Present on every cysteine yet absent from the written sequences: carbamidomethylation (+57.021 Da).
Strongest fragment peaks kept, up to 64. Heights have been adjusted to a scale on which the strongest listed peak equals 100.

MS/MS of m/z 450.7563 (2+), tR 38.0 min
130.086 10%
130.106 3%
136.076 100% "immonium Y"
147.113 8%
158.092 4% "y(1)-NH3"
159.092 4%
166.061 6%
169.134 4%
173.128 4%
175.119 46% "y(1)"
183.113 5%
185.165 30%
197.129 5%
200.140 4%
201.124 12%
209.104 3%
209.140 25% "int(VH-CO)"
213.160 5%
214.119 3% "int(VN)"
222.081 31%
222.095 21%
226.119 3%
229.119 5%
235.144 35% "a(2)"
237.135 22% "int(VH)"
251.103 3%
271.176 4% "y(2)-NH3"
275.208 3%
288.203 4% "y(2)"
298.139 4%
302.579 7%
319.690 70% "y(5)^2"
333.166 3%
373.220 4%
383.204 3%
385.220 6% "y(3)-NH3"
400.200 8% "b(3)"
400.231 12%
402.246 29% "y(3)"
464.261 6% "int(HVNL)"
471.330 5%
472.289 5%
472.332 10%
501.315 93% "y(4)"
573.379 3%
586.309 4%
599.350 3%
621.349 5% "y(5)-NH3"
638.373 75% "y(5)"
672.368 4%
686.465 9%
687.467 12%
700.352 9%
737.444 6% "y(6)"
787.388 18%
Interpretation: YVHVNLR 99%
Precursor error: +0.3 ppm | Matched intensity: 65% | Cleavages seen: 6 of 6 | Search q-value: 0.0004 | Protein's organism: Cajanus cajan

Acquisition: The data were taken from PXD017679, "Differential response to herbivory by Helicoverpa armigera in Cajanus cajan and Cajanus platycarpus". The sample was sourced from Cajanus cajan. The sample: material: leaf. Proteolytic enzyme: trypsin. Recorded on Q Exactive HF.